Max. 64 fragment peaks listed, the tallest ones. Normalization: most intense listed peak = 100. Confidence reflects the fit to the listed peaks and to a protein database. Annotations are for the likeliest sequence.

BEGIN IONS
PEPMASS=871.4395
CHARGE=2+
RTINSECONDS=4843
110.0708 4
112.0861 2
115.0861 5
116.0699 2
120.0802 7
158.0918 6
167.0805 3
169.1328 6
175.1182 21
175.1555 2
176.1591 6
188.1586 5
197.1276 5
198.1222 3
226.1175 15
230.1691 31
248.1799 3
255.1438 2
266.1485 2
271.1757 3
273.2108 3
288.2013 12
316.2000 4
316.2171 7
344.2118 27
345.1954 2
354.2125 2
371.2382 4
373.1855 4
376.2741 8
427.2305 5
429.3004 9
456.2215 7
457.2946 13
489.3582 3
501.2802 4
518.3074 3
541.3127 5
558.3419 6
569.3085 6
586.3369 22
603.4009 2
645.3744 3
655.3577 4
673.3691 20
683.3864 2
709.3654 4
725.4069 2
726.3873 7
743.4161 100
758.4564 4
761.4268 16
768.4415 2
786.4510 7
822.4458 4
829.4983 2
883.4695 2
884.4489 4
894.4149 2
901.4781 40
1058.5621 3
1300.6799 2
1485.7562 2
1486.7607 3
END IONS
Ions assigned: 175.1182 -> y(1) +R; 288.2013 -> y(2) +I; 344.2118 -> b(1) +[TMT6plex]-N; 457.2946 -> b(2) +L; 586.3369 -> b(3) +E; 673.3691 -> b(4) +S; 786.4510 -> b(5) +I; 901.4781 -> b(6) +D; 158.0918 -> y(1)-NH3; 271.1757 -> y(2)-NH3; 371.2382 -> y(3)-H3PO4; 518.3074 -> y(4)-H3PO4; 743.4161 -> y(6)-H3PO4; 1058.5621 -> y(9)-H3PO4; 1300.6799 -> y(11)-H3PO4; 569.3085 -> b(3)-NH3; 655.3577 -> b(4)-H2O; 768.4415 -> b(5)-H2O; 883.4695 -> b(6)-H2O; 884.4489 -> b(6)-NH3; 316.2171 -> a(1); 429.3004 -> a(2); 558.3419 -> a(3); 645.3744 -> a(4); 758.4564 -> a(5); 822.4458 -> parent-H3PO4++; 198.1222 -> int. PQ-CO; 226.1175 -> int. PQ; 373.1855 -> int. PQF; 112.0861 -> immonium R-NH3; 120.0802 -> immonium F; 230.1691 -> whole tag
Peptide call: [TMT6plex]-NLESIDPQFT[Phospho]IR
Match confidence: 99%
Modifications: a TMT 6/10/11-plex tag on the N-terminus and phosphorylation on T10; Molecular formula: C71[13C]4H122N18[15N]O26P; Monoisotopic mass: 1740.8651 Da; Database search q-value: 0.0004; Order not fixed by the main ion series: P7-T10

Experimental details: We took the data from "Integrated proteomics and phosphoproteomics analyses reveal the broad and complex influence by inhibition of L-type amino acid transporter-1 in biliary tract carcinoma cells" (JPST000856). This one is from Homo sapiens. Four biliary tract cancer cell lines were treated with the LAT1-specific inhibitor JPH203 to examine changes in protein expression and phosphorylation signalling. Treated and control samples of each cell line were labelled with tandem mass tags and analysed as whole proteome and as IMAC-enriched phosphoproteome, each labelled set split into several fractions. The protein sample was treated with trypsin for digestion. Acquisition instrument: Q Exactive.